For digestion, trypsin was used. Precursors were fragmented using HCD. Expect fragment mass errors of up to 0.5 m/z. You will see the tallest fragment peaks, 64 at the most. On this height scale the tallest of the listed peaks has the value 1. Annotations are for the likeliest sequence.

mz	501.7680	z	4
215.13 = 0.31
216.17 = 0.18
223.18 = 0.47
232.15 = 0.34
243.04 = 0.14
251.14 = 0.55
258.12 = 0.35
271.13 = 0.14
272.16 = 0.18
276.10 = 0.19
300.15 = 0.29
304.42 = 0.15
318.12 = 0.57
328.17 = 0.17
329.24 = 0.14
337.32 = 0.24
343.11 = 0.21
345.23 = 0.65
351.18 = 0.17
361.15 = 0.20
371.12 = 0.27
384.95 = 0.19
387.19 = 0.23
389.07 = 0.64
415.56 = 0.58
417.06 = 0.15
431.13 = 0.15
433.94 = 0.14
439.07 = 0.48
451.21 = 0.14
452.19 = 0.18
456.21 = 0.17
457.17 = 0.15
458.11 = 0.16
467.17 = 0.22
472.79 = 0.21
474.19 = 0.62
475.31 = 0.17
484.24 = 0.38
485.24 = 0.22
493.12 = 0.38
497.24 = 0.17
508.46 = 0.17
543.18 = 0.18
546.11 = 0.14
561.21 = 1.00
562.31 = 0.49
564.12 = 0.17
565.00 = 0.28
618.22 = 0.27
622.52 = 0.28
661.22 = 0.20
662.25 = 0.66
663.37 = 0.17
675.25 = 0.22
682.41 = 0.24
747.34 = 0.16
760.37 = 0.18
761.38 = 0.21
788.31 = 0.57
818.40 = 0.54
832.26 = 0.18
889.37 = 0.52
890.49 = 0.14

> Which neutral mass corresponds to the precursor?
2003.043 Da, obtained as 4 × (m/z − 1.00728).

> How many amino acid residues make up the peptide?
Peptide length = 18 residues.

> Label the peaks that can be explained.
y2 +GR = 232.15, y3 +L = 345.23, y4 +E = 474.19, y5 +S = 561.21, y6 +T = 662.25, y7 +V = 761.38, b2 +HL = 251.14, b4 +IE = 493.12, b5 +A = 564.12, b6^2 +H = 351.18, b9^2 +EGK = 508.46, b10^2 +I = 565.00, b11^2 +D = 622.52, y3-NH3 = 328.17, y4-H2O = 456.21, y5-H2O = 543.18, a2 = 223.18, b7^2 or b11^3 = 415.56, y4 13C = 475.31, y5 13C = 562.31, y6 13C = 663.37

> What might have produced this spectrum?
HLIEAHEGKIDVTSELGR
Estimated confidence: 99%
Runners-up: none

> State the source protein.
Alkaline phosphatase synthesis sensor protein PhoR (phoR, P23545), residues 546 to 563.